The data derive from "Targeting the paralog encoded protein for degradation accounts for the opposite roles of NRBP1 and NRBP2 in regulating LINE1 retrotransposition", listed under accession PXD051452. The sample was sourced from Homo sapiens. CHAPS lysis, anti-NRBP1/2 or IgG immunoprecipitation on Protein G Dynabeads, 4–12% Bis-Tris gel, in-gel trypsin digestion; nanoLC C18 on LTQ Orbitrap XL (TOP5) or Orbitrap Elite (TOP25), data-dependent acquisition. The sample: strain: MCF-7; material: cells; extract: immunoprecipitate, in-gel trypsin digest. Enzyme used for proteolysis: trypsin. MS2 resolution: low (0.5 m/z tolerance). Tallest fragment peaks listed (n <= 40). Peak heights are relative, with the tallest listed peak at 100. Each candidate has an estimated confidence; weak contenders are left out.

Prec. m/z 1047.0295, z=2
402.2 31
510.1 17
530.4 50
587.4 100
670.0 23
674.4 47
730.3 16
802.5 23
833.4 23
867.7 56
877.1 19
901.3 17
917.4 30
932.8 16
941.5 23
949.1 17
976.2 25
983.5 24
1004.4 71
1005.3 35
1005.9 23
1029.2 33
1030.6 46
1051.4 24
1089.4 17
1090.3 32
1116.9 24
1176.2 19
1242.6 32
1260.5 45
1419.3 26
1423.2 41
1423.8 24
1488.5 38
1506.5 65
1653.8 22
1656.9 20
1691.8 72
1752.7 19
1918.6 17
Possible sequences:
1. DLLVTGAYE(me)ISDQSGGAGGLR, 90%
Modifications: methylation on E9 | Monoisotopic mass: 2092.0437 Da | Error: +0.4 ppm | Share of listed intensity explained: 55% | Bond coverage: 11 of 20 | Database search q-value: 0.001 | Source protein: Transmembrane emp24 domain-containing protein 10 (TMED10, P49755) | Species: Homo sapiens | Order not shown by the fragments: D1-L2, L3-A7, G16-A17, G18-R21
Identified fragments: y4 (402.2) | y6 (530.4) | y7 (587.4) | y8 (674.4) | y9 (802.5) | b8 (833.4) | y10 (917.4) | y19(2+) (932.8) | b9 (976.2) | y11 (1004.4) | y11+i (1005.3) | b10 (1089.4) | y13 (1260.5) | y14 (1423.8) | b14-18 (1488.5) | b14 (1506.5) | b17 (1691.8)